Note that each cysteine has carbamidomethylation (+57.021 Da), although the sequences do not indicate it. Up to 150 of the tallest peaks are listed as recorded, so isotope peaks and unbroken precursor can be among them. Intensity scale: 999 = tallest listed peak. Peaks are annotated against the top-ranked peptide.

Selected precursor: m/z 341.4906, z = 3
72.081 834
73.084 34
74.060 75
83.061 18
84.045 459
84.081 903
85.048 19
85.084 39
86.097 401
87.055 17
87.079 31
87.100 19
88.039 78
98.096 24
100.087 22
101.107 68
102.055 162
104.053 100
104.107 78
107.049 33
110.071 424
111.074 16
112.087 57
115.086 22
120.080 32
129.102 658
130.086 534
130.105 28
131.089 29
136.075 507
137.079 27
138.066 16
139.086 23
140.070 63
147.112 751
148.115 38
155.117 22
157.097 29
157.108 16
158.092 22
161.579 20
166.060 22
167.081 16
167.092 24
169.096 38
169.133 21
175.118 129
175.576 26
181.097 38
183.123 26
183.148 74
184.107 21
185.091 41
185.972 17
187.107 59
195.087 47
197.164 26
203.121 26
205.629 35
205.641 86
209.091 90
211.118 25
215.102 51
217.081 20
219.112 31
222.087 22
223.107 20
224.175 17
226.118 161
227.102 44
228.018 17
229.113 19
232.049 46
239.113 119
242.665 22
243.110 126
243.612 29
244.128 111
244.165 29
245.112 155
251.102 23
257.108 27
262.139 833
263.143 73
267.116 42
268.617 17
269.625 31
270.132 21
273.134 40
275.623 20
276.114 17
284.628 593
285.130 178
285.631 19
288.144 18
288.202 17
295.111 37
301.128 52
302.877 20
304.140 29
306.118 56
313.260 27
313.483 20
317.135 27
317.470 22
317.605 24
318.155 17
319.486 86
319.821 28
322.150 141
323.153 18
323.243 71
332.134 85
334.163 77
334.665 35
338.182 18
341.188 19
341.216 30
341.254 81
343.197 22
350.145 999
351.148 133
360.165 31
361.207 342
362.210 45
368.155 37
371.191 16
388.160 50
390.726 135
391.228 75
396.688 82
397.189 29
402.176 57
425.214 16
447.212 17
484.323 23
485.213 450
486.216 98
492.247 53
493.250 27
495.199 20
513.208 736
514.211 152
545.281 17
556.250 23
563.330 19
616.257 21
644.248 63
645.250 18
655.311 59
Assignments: 147.112 y1 | 74.060 y1 2+ | 262.139 y2 | 361.207 y3 | 492.247 y4 | 655.311 y5 | 396.688 y6 2+ | 447.212 y7 2+ | 368.155 b3 | 129.102 y1-H2O | 130.086 y1-NH3 | 244.128 y2-H2O | 245.112 y2-NH3 | 343.197 y3-H2O | 350.145 b3-H2O | 175.576 b3-H2O 2+ | 513.208 b4-H2O | 257.108 b4-H2O 2+ | 644.248 b5-H2O | 102.055 a1 | 187.107 internal-VD-CO | 211.118 internal-TH-CO | 215.102 internal-VD | 239.113 internal-TH | 267.116 internal-YM-CO | 273.134 internal-HY-CO | 295.111 internal-YM | 301.128 internal-HY | 402.176 internal-THY | 72.081 V immonium | 84.045 E-H2O immonium | 84.081 K-NH3 immonium | 88.039 D immonium | 101.107 K immonium | 104.053 M immonium | 110.071 H immonium | 136.075 Y immonium | 73.084 V immonium isotope | 85.048 E-H2O immonium isotope | 85.084 K-NH3 immonium isotope | 111.074 H immonium isotope | 130.105 y1-H2O isotope | 131.089 y1-NH3 isotope | 137.079 Y immonium isotope | 148.115 y1 isotope | 263.143 y2 isotope | 351.148 b3-H2O isotope | 362.210 y3 isotope | 397.189 y6 2+ isotope | 493.250 y4 isotope | 514.211 b4-H2O isotope | 645.250 b5-H2O isotope
Peptide: ETHYMVDK
Chance of being right: 0.99
Elemental formula: C44H67N11O15S | Theoretical neutral mass: 1021.4539 Da | Intensity explained: 66% | Backbone bonds with an ion: 7 of 7 | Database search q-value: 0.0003 | Taxon: Mus musculus | Measured neutral mass: 1021.450 Da | Order not fixed by the main ion series: none

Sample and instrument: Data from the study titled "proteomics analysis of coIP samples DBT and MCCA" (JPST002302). The origin of the sample is Mus musculus. Sample conditions: genotype: wild type; treatment: anti-MCCA antibody pull-down. The protease used was trypsin. MS instrument: Q Exactive | fragmentation: HCD.